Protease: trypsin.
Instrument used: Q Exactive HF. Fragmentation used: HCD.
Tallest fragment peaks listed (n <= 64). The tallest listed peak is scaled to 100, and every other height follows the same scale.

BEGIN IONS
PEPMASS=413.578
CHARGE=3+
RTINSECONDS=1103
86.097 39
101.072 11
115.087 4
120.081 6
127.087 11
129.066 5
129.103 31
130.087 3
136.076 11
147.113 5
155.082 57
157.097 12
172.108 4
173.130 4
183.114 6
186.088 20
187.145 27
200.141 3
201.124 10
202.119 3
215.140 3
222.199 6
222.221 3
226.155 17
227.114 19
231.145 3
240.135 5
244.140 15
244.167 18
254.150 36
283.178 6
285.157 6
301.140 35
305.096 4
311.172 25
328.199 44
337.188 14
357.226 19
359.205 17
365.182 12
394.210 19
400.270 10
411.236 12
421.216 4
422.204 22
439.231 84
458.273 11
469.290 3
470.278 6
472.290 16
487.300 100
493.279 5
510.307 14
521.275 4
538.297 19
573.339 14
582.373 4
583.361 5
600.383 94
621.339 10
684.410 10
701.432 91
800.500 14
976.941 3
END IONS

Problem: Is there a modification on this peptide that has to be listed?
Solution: No, nothing to report.

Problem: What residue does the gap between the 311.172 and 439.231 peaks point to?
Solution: Here the gap is 128.059, a match for glutamine (Q) with its residue mass of 128.059.

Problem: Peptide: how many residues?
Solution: The peptide has 12 residues.

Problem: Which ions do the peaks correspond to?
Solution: y4 at 487.300; y5 at 600.383; y6 at 701.432; b5 at 439.231; b2 at 155.082; imm L/I at 86.097; b3 at 254.150; y1-H2O at 129.103; int. TL-CO at 187.145; b4 at 311.172; b5-NH3 at 422.204; int. GQ at 186.088; b6 at 538.297; int. LSR at 357.226; y2 at 244.167; a3 at 226.155; int. SR at 244.140; y7 at 800.500; a6 at 510.307; a5 at 411.236; int. GV at 157.097; int. TLSR at 458.273; imm Q at 101.072; a2 at 127.087; y6-NH3 at 684.410; y3 at 400.270; b7-H2O at 621.339; int. VT at 201.124; int. VT-H2O at 183.114; int. VGQ at 285.157; y4-NH3 at 470.278; a4 at 283.178; y1 at 147.113; y5-NH3 at 583.361; b5-H2O at 421.216; y5-H2O at 582.373; int. VT-CO at 173.130; b6-NH3 at 521.275; y1-NH3 at 130.087; int. TL at 215.140; y4-H2O at 469.290

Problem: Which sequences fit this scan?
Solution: PGVGQVTLSRPK (high)

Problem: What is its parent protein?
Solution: Probable enoyl-CoA hydratase, mitochondrial (SMACR_02210, A0A8S8ZMR8), residues 53 to 64.

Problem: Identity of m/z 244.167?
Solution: What appears at m/z 244.167 is y2, namely the last 2 residues (PK), charge 1+.

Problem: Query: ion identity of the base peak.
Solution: For m/z 487.300, the assignment is y4: the last 4 residues (SRPK), charge 1+.

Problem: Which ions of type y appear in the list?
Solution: y1, y2, y3, y4, y5, y6 and y7.